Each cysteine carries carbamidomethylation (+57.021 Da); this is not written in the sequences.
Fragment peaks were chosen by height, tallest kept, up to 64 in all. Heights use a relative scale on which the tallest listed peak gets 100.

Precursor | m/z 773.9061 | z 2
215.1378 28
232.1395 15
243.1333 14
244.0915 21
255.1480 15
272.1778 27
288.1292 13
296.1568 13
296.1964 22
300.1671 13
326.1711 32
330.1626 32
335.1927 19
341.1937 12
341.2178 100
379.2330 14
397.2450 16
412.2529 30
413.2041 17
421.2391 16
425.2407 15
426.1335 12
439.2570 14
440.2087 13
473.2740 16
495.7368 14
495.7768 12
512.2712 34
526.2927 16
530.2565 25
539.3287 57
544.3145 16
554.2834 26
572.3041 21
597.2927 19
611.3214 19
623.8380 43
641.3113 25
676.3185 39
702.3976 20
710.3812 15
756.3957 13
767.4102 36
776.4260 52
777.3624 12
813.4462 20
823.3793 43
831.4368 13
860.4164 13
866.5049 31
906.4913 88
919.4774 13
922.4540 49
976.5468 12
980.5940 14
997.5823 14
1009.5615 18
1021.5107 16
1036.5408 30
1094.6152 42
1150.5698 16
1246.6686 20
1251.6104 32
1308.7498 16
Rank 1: [Delta:H(2)C(2)]-VGLTDEPVITDSFK, long shot, 35%
Neutral mass: 1545.798 Da
Peak annotations: y5 597.2927, y6 710.3812, y8 906.4913, y10 1150.5698, y11 1251.6104, b3 296.1964, b4 397.2450, b5 512.2712, b6 641.3113, b4-H2O 379.2330

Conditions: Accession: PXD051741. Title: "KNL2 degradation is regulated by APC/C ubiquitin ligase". The sample is from Arabidopsis thaliana. Experimental condition: extract: IgG bead affinity purification, in-gel tryptic digest. Digestion: trypsin. Measured on maXis.